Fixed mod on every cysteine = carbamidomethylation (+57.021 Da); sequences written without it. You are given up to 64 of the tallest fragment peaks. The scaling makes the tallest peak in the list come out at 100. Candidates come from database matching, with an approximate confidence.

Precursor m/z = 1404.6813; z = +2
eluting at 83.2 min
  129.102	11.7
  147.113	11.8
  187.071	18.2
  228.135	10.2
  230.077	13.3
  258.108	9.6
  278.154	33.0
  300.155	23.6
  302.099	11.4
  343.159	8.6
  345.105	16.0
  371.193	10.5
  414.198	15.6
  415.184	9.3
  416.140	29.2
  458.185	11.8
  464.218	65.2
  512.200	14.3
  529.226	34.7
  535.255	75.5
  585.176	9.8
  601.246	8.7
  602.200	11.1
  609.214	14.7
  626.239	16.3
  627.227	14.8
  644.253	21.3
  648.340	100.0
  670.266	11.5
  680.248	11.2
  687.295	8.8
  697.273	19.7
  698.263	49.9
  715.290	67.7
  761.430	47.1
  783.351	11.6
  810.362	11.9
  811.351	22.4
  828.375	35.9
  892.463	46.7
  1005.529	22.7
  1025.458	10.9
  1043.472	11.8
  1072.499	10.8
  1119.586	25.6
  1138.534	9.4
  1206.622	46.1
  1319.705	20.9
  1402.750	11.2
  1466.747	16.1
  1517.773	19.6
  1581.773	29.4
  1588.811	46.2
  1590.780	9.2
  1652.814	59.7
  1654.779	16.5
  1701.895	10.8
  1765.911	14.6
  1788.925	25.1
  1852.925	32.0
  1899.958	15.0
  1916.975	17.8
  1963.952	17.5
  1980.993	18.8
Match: DALNDDAIQSIADM[+15.9949]LSNLMIIAGEMK - very strong, 99%
Formula: C117H198N30O43S3 | Precursor mass error: +3.2 ppm | Share of listed intensity explained: 89% | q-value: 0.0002 | Observed mass: 2807.348 Da | Order not shown by the fragments: D1-A2, N17-L18, G23-E24
Labelled peaks: y1 147.113, y2 278.154, y4 464.218, y5 535.255, y6 648.340, y7 761.430, y8 892.463, y10 1119.586, y11 1206.622, y12 1319.705, y13 1466.747, y14 1581.773, y15 1652.814, y17 1852.925, y18 1980.993, b2 187.071, b3 300.155, b4 414.198, b5 529.226, b6 644.253, b7 715.290, b8 828.375, b10 1043.472, y1-H2O 129.102, y13-CH4SO 1402.750, y14-CH4SO 1517.773, y15-CH4SO 1588.811, y16-CH4SO 1701.895, y17-CH4SO 1788.925, y18-CH4SO 1916.975, y18-NH3 1963.952, b5-NH3 512.200, b6-H2O 626.239, b6-NH3 627.227, b7-H2O 697.273, b7-NH3 698.263, b8-H2O 810.362, b8-NH3 811.351, b10-H2O 1025.458, b11-H2O 1138.534, a7 687.295, LN internal 228.135, ND internal 230.077, AGE internal 258.108, DDA internal 302.099, LND internal 343.159, NDD internal 345.105, IAGE internal 371.193, DDAI internal 415.184, NDDA internal 416.140, LNDD internal 458.185

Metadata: Proteolysis: trypsin. The instrument was Orbitrap Exploris 480, and the fragmentation method was HCD.